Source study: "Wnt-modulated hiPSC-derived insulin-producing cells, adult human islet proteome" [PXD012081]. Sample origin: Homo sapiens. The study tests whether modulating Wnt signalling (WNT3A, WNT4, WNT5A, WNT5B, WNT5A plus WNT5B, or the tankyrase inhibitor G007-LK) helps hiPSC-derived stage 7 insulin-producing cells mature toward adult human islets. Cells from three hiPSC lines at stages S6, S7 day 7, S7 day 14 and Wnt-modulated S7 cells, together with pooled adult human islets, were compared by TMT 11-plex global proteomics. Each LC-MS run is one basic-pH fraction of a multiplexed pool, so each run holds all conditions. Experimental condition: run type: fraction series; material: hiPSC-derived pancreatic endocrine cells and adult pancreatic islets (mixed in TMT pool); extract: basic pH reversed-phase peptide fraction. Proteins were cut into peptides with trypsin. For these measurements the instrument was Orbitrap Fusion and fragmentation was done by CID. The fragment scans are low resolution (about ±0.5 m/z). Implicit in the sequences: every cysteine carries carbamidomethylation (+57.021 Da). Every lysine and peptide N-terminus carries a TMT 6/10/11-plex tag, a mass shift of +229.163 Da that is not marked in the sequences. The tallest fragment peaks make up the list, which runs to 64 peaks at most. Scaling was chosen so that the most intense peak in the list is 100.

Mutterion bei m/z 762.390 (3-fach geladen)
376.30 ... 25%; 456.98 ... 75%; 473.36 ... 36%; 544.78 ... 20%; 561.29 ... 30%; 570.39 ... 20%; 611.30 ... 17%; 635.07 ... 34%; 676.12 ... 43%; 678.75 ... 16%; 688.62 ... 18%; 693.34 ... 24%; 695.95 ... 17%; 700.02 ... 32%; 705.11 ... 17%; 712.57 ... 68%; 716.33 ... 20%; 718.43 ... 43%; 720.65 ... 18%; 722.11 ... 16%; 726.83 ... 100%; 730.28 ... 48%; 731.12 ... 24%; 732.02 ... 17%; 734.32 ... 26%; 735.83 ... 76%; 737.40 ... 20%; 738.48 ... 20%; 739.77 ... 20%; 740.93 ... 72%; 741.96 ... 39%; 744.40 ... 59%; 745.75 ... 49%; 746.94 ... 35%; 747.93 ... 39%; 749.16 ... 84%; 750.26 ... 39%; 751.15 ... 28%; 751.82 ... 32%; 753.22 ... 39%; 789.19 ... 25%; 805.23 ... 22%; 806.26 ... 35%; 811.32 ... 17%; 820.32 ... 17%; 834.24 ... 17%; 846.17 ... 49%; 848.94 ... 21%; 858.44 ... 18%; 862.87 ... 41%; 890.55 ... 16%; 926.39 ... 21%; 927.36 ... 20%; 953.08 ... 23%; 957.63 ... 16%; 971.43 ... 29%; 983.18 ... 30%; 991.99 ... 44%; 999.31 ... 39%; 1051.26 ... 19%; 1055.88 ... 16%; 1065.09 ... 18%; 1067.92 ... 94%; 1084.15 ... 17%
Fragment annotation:
  561.29 y4
  676.12 y5
  789.19 y6
  846.17 y7
  635.07 y11(2+)
  971.43 y16(2+)
  720.65 b10(2+)
  749.16 b11(2+)
  805.23 b12(2+)
  862.87 b13(2+)
  991.99 b15(2+)
  1055.88 b16(2+)
  739.77 b11-H2O(2+)
Best hit: NPVWYQALTHGLN[+0.9840]EEQR - 98%
Calculated monoisotopic mass: 2284.1439 Da | Backbone bonds with an ion: 8 of 16 | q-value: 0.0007 | Species: Homo sapiens | Neutral mass: 2284.148 Da | Residues whose order the peaks leave open: P2-Q6, A7-H10